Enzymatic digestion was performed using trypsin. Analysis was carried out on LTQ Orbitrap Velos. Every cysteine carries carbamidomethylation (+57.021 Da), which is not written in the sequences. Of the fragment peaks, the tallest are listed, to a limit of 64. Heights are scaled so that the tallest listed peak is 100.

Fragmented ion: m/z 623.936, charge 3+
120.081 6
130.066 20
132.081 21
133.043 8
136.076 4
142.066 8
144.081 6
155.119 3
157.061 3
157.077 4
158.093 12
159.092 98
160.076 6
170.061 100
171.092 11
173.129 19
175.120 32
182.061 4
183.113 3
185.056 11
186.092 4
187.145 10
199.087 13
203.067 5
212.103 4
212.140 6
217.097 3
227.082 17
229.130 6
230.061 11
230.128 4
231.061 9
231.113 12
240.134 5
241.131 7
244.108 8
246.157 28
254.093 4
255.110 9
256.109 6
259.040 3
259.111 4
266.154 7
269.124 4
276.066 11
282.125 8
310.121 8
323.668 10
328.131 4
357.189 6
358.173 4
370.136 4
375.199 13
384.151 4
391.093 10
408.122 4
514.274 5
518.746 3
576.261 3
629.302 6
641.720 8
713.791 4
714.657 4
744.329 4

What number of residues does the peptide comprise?
Number of residues: 15.

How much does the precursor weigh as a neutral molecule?
Neutral mass: 1868.786 Da; formula: (m/z − 1.00728) × 3.

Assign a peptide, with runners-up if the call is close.
WGTVCDDQFDDREAR
Estimated probability: 0.99

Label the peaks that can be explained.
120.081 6 immonium F
130.066 20 none
132.081 21 none
133.043 8 immonium C(cam)
136.076 4 none
142.066 8 none
144.081 6 none
155.119 3 none
157.061 3 none
157.077 4 none
158.093 12 y1-NH3
159.092 98 immonium W
160.076 6 none
170.061 100 none
171.092 11 none
173.129 19 none
175.120 32 y1
182.061 4 none
183.113 3 none
185.056 11 none
186.092 4 none
187.145 10 none
199.087 13 none
203.067 5 none
212.103 4 none
212.140 6 none
217.097 3 none
227.082 17 none
229.130 6 y2-NH3
230.061 11 none
230.128 4 none
231.061 9 none
231.113 12 none
240.134 5 none
241.131 7 none
244.108 8 b2
246.157 28 y2
254.093 4 none
255.110 9 none
256.109 6 none
259.040 3 none
259.111 4 none
266.154 7 y4++
269.124 4 none
276.066 11 none
282.125 8 none
310.121 8 none
323.668 10 y5++
328.131 4 none
357.189 6 y3-H2O
358.173 4 y3-NH3
370.136 4 none
375.199 13 y3
384.151 4 none
391.093 10 internal CDD
408.122 4 none
514.274 5 y4-NH3
518.746 3 y8++
576.261 3 y9++
629.302 6 y5-NH3
641.720 8 none
713.791 4 y11++
714.657 4 none
744.329 4 y6-NH3

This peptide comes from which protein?
Deleted in malignant brain tumors 1 protein (MGAL_10B091595, A0A8B6G338), residues 364 to 378.

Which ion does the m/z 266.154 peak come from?
The annotation at m/z 266.154 is y4++, which stands for the last 4 residues (REAR), charge 2+.

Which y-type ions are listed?
y1, y2, y3, y4, y5, y8, y9 and y11.